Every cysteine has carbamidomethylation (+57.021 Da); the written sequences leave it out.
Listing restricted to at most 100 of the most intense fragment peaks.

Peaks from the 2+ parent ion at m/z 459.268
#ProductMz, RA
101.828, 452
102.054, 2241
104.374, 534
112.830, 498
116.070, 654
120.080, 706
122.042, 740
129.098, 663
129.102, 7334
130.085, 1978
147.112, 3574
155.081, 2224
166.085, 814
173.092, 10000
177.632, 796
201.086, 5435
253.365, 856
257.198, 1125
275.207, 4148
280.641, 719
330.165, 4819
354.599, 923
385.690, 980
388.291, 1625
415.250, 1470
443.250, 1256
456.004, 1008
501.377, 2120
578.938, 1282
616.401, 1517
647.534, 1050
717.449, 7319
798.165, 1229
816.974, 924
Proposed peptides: {"AETDLIKK": "99%"}
Modified residues: none
Chemical formula: C40H72N10O14
Calculated mass: 916.5229 Da
Explained intensity: 75%
Backbone bonds with an ion: 6 of 7
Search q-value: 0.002
Source protein: Candidate beta-glycosidase Glycoside hydrolase family 5 (Fjoh_2022, A5FIB3)
Residues: 375-382
Species: Flavobacterium johnsoniae
Measured neutral mass: 916.521 Da
Residues whose order the peaks leave open: A1-E2
Annotation: immonium E at 102.054, y1-H2O at 129.102, y1-NH3 at 130.085, y1 at 147.112, a2 at 173.092, b2 at 201.086, y2-H2O at 257.198, y2 at 275.207, internal TDL at 330.165, y3 at 388.291, internal TDLI at 443.250, y4 at 501.377, y5 at 616.401, y6 at 717.449

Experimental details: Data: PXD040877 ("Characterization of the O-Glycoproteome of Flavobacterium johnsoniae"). The sample derives from Flavobacterium johnsoniae UW101. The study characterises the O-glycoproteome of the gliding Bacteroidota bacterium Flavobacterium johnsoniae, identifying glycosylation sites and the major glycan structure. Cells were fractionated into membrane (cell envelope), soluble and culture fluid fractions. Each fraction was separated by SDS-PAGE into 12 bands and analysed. Conditions of this sample: strain: UW101; extract: SDS-PAGE gel bands, trypsin digest. Digestion protease: trypsin. Acquired on Orbitrap Fusion Lumos.